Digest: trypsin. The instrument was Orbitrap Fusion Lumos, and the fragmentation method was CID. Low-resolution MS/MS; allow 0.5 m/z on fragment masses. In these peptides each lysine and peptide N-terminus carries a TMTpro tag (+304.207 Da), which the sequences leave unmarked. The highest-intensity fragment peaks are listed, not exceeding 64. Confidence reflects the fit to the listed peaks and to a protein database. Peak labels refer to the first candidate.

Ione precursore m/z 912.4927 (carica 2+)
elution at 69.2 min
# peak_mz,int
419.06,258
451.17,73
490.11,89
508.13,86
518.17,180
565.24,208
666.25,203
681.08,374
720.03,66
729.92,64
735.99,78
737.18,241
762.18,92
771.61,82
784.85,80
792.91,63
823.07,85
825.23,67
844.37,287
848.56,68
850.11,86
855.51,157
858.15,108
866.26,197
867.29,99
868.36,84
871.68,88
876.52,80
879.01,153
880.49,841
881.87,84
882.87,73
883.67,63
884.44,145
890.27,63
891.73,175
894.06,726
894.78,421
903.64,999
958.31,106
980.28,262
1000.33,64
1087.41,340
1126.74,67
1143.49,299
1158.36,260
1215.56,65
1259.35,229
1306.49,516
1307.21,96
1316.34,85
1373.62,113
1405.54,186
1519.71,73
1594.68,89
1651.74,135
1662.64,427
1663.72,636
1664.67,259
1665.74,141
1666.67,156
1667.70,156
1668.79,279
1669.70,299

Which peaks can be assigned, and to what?
mz,ion
451.17,y1
508.13,y2
565.24,y3
666.25,y4
737.18,y5
866.26,y6
980.28,y7
1143.49,y8
1306.49,y9
1405.54,y10
419.06,b1
518.17,b2
681.08,b3
844.37,b4
958.31,b5
1087.41,b6
1158.36,b7
1259.35,b8
1316.34,b9
1373.62,b10
490.11,a2 or y2-H2O
903.64,precursor-H2O++
867.29,y6 isotope

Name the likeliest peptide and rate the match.
  NVYYNEATGGK [99%]

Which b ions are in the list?
b1, b2, b3, b4, b5, b6, b7, b8, b9 and b10.

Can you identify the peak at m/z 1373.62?
m/z 1373.62 is identified as b10, representing the first 10 residues (NVYYNEATGG), charge 1+.

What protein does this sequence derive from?
Tubulin beta-4B chain (TUBB4B, P68371), residues 48 to 58.

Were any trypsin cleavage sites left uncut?
None.